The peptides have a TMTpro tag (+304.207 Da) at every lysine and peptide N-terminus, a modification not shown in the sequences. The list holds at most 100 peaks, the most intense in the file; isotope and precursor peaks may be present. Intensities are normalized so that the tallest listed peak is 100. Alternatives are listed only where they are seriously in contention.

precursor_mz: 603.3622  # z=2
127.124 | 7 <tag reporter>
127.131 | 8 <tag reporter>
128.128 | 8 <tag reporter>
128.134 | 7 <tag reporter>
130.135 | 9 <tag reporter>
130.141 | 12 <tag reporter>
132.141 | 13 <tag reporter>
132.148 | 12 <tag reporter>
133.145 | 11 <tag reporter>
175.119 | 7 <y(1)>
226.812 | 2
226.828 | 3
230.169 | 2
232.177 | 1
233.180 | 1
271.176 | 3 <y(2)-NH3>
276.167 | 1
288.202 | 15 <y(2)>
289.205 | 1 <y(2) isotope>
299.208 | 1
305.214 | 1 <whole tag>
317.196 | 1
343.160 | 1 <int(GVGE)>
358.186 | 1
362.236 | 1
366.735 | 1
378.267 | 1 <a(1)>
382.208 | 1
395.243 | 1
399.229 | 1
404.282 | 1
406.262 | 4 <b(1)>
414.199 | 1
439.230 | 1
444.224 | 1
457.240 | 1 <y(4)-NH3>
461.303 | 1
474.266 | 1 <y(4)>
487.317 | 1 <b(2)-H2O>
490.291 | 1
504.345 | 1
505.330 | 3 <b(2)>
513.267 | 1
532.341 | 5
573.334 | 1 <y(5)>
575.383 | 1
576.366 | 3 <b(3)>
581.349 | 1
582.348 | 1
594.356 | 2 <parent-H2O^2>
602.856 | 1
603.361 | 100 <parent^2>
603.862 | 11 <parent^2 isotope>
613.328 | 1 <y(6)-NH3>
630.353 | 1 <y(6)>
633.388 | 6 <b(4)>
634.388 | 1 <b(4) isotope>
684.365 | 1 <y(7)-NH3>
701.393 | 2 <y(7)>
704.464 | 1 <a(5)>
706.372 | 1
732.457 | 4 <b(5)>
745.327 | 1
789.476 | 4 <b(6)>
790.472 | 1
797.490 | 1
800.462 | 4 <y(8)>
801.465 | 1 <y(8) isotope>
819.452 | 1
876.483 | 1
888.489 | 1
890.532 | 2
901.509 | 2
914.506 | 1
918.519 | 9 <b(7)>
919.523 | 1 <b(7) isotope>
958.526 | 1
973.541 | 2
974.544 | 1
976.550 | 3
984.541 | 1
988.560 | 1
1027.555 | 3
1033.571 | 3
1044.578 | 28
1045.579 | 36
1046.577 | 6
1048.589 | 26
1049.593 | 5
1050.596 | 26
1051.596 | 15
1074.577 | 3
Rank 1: TVAGVGEIR (0.99)
Modifications: only the fixed ones
Chemical formula: C46[13C]7H93N13[15N]2O16
Theoretical neutral mass: 1204.7100 Da
Error: -0.1 ppm
Matched intensity: 59%
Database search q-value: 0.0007
Organism: Bdellovibrio bacteriovorus
Observed mass: 1204.710 Da

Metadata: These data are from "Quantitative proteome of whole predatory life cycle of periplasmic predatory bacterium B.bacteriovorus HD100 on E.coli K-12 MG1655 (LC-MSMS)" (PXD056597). organism=Bdellovibrio bacteriovorus HD100. Sample details: strain: HD100 and K-12 MG1655; material: cell pellet; genotype: wild type; medium: Ca/HEPES buffer. Digestion of the proteins employed trypsin. The instrument was Orbitrap Fusion Lumos.